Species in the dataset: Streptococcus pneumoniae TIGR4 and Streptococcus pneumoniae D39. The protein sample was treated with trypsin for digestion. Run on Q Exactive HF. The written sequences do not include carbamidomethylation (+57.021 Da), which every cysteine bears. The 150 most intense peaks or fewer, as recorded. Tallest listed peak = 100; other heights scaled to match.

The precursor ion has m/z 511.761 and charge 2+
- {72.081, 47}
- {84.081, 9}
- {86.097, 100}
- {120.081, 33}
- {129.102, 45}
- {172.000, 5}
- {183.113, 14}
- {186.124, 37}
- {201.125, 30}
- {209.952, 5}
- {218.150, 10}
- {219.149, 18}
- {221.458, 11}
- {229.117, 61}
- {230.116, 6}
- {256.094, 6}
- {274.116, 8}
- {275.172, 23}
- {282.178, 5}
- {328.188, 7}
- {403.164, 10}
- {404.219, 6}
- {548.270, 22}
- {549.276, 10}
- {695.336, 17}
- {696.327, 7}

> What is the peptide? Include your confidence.
IDVFGSEGKA (0.99)

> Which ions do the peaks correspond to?
immonium L/I 86.10, b2 229.12, immonium V 72.08, internal-GK 186.12, immonium F 120.08, a2 201.13, y3 275.17, y6 548.27, y7 695.34, y2 218.15, y6 M+1 549.28, immonium K-NH3 84.08, b3 328.19, y4 404.22

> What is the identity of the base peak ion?
The signal at m/z 86.097 corresponds to immonium L/I, namely the immonium ion of leucine or isoleucine.

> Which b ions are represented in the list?
b2 and b3.

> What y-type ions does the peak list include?
y2, y3, y4, y6 and y7.